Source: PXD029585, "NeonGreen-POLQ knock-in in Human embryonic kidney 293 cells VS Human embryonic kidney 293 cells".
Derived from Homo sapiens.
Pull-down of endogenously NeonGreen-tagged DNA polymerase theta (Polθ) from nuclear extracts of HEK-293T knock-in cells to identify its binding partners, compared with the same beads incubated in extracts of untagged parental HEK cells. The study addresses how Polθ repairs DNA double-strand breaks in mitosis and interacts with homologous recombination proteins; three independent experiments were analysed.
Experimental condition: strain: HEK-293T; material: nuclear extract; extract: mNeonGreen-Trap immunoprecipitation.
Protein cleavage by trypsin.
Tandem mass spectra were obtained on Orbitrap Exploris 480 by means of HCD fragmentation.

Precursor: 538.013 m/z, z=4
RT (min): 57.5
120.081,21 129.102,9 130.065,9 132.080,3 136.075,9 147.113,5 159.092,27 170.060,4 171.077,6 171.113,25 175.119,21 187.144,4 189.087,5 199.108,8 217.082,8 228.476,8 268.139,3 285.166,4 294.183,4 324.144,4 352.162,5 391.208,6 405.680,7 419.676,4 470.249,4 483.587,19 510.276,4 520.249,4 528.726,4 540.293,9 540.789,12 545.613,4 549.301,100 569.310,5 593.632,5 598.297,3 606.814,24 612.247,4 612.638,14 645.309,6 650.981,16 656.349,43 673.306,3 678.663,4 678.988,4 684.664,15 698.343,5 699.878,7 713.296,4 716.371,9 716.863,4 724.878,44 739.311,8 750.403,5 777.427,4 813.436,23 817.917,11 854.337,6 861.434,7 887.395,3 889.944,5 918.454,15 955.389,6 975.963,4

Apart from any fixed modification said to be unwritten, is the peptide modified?
No modification to report.

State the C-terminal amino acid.
Arginine (R)

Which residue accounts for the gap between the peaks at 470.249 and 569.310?
The match is valine (V): gap 99.061, residue mass 99.068.

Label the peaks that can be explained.
  175.119 y1 +R
  470.249 y4 +GHT
  569.310 y5 +V
  813.436 y7 +PF
  549.301 y9^2+ +QR
  606.814 y10^2+ +D
  656.349 y11^2+ +V
  724.878 y12^2+ +H
  483.587 y12^3+
  817.917 y13^2+ +W
  545.613 y13^3+
  861.434 y14^2+ +S
  889.944 y15^2+ +G
  593.632 y15^3+
  918.454 y16^2+ +G
  612.638 y16^3+
  975.963 y17^2+ +D
  650.981 y17^3+
  684.664 y18^3+ +T
  199.108 b2 +PT
  419.676 b8^2+
  540.293 y9-18^2+
  540.789 y9-17^2+
  598.297 y10-17^2+
  171.113 a2
  189.087 internal-TD-28
  217.082 internal-TD
  285.166 internal-QR
  324.144 internal-WH
  352.162 internal-HVD
  120.081 imm F
  159.092 imm W

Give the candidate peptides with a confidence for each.
PTDGGSWHVDQRPFVGHTR
ID confidence: very high, 99%
Alternatives: n/a